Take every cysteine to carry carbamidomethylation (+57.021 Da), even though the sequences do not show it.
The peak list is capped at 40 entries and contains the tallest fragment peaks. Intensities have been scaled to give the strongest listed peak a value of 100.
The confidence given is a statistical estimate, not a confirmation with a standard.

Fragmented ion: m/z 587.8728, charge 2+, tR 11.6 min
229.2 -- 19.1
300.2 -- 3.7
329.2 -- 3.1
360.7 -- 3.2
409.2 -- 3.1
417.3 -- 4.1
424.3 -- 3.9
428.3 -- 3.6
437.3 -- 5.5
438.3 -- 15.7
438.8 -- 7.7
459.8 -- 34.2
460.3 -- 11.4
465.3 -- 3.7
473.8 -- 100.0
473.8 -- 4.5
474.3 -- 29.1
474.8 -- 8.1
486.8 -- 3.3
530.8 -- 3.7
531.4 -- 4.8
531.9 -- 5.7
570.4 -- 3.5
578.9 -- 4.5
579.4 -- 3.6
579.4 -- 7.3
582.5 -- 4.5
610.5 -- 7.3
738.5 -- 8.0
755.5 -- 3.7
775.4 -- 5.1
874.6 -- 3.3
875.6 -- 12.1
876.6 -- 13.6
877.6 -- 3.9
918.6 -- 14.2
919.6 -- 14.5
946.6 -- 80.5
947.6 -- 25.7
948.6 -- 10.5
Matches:
#1 LIRKVQHAPL, 0.99
Chemical formula: C54H95N17O12 | Calculated mass: 1173.7346 Da | Bonds covered: 6 of 9 | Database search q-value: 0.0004 | Precursor neutral mass: 1173.731 Da | Residues whose order the peaks leave open: R3-V5, P9-L10
Annotation: [(229.2, "y2+"), (300.2, "y3+"), (437.3, "y4+"), (948.6, "y8+"), (531.4, "y9++"), (610.5, "b5+"), (738.5, "b6+"), (875.6, "b7+"), (438.3, "b7++"), (946.6, "b8+"), (473.8, "b8++"), (775.4, "y7-NH3+"), (582.5, "a5+"), (918.6, "a8+"), (578.9, "parent-H2O++"), (947.6, "b8+ isotope")]

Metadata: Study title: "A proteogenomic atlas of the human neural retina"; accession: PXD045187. Sample organism: Homo sapiens. Recorded for this sample: material: neural retina; clinical group: healthy (no visual impairment). Digested with chymotrypsin. Acquisition was done on timsTOF Pro 2. Fragment masses are of low resolution, good to about 0.5 m/z.